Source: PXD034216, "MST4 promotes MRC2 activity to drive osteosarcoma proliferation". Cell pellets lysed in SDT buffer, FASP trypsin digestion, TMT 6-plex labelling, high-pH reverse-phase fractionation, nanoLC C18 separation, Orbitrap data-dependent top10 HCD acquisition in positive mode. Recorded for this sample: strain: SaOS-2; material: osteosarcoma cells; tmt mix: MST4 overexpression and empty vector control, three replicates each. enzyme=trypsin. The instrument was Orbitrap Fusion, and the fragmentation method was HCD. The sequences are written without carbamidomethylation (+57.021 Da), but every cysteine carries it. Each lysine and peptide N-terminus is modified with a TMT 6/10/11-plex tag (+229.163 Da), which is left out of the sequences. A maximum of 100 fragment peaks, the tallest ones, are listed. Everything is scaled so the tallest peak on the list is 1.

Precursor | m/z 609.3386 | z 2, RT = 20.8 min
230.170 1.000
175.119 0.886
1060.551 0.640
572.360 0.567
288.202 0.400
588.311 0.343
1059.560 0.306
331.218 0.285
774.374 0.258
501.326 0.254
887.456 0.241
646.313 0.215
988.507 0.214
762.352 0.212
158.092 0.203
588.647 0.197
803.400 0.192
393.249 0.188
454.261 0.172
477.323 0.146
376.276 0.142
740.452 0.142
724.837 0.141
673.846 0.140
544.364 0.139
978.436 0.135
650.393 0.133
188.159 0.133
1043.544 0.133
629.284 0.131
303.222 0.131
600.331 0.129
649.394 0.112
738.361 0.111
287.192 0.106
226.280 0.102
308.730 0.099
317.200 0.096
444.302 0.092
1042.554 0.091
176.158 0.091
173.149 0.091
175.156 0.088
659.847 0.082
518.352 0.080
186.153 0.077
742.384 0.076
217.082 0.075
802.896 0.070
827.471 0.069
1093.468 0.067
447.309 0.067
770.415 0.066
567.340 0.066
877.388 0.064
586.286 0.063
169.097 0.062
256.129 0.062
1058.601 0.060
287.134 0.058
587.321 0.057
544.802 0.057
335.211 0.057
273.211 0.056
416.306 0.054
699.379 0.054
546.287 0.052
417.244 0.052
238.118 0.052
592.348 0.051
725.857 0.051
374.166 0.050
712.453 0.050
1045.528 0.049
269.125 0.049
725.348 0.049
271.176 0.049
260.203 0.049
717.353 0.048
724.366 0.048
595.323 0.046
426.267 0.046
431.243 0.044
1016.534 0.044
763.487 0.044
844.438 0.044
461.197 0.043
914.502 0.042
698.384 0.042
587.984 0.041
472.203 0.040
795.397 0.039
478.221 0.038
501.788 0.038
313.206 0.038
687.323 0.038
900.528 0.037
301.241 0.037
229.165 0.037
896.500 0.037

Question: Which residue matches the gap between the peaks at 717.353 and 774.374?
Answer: It works out to 57.021, which fits glycine (G) (residue mass 57.021).

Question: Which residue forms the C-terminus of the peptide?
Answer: R, that is, arginine.

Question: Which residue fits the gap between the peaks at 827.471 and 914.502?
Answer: Observed 87.031, residue mass 87.032, matched to serine (S).

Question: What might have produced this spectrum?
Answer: TLGAPASSER
Probability correct: 0.99
Alternative assignments: none

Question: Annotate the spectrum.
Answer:
m/z 230.170: cleaved tag
m/z 175.119: y(1)+
m/z 572.360: b(4)+
m/z 331.218: b(1)+
m/z 774.374: y(8)+
m/z 501.326: b(3)+
m/z 887.456: y(9)+
m/z 646.313: y(6)+
m/z 158.092: y(1)-NH3+
m/z 740.452: b(6)+
m/z 544.364: a(4)+
m/z 1043.544: b(9)+
m/z 629.284: y(6)-NH3+
m/z 303.222: a(1)+
m/z 600.331: p-H2O++
m/z 444.302: b(2)+
m/z 827.471: b(7)+
m/z 256.129: int PAS
m/z 287.134: y(2)-NH3+
m/z 416.306: a(2)+
m/z 238.118: int PAS-H2O
m/z 374.166: y(3)-NH3+
m/z 712.453: a(6)+
m/z 717.353: y(7)+
m/z 461.197: y(4)-NH3+
m/z 914.502: b(8)+
m/z 472.203: int PASSE
m/z 478.221: y(4)+
m/z 896.500: b(8)-H2O+

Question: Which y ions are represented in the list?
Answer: y1, y4, y6, y7, y8 and y9.

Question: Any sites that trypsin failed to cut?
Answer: No missed cleavages.